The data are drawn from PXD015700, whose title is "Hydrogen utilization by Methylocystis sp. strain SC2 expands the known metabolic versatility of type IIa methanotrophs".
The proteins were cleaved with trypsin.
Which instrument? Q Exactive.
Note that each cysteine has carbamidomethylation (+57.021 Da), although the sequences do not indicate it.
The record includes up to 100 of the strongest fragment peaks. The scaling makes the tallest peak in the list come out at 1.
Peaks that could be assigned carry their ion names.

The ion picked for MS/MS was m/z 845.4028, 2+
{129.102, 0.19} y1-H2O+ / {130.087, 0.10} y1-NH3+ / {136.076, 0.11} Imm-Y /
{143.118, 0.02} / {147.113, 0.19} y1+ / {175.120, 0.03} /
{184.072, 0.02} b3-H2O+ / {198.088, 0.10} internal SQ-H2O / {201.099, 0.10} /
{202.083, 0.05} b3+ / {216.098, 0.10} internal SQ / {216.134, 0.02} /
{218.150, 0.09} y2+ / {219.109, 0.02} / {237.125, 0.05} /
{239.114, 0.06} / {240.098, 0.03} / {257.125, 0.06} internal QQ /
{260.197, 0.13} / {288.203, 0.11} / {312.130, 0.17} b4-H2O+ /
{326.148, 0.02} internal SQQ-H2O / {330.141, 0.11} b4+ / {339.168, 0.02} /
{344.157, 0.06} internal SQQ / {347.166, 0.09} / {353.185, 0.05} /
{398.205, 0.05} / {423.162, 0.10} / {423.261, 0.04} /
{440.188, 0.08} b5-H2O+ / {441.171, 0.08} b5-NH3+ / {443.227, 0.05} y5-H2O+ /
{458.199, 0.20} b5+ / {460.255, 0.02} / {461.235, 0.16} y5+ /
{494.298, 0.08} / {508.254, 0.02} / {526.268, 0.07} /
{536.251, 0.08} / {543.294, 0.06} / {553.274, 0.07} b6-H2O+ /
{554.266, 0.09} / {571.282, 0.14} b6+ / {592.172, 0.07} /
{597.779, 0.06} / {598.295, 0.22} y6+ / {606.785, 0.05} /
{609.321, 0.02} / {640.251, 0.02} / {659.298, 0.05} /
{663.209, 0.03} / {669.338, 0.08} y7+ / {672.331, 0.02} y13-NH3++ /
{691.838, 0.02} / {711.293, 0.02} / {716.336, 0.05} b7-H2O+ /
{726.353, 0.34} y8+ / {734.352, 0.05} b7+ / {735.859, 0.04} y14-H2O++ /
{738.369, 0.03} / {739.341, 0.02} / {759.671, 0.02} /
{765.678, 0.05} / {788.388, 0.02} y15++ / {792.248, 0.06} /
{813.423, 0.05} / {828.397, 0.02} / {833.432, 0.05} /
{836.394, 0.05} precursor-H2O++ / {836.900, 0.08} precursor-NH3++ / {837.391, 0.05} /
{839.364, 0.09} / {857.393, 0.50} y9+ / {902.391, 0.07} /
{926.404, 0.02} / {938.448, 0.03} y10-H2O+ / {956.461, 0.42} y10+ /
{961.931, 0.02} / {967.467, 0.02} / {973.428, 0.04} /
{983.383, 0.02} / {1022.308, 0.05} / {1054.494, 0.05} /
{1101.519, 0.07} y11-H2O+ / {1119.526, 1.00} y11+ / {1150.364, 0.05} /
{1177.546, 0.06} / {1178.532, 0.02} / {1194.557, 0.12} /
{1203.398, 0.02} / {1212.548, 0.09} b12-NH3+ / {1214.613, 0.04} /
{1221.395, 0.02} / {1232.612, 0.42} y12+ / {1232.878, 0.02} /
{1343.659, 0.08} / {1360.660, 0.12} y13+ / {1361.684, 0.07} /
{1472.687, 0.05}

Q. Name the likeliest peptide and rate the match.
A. {"GGSQQIYVMGAHGGEAK": 0.99}